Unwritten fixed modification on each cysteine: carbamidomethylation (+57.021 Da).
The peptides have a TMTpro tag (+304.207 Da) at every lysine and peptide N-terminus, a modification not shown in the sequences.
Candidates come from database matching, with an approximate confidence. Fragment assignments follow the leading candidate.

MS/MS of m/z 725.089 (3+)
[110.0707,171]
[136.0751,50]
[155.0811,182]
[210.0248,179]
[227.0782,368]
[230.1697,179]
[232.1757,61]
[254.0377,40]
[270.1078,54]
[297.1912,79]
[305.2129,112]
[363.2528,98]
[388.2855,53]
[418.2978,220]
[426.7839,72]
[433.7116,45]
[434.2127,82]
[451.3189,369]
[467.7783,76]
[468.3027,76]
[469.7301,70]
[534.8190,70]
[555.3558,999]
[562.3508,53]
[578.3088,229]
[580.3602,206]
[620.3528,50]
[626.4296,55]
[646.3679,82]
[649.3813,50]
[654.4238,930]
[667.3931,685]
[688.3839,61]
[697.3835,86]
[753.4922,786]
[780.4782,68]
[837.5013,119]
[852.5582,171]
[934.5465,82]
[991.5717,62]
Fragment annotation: {"b2": 555.3558, "b3": 654.4238, "b4": 753.4922, "y3": 667.3931, "y1": 451.3189, "b1": 418.2978, "y2": 580.3602, "internal GP": 155.0811, "H immonium": 110.0707, "b5": 852.5582, "y5": 837.5013, "tag ion": 305.2129, "b11++": 697.3835, "y6": 934.5465, "y6++": 467.7783, "b6-H2O++": 468.3027, "b5++": 426.7839, "b7++": 534.8190, "y4": 780.4782, "y7": 991.5717, "b11-H2O++": 688.3839, "a3": 626.4296, "y2-H2O": 562.3508, "y3-H2O": 649.3813, "b9++": 620.3528}
What it could be:
#1 LHVVVTDNGPGISEK - almost certain
Molecular formula: C84[13C]14H163N21[15N]4O29 | Monoisotopic mass: 2172.2400 Da | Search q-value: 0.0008 | Precursor neutral mass: 2172.245 Da | Order not shown by the fragments: T6-D7

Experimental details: Peptides were produced with trypsin as the protease. MS used: Orbitrap Exploris 480. These are deconvoluted peaks, so an ion of higher charge, the precursor included, can appear at its 1+ m/z.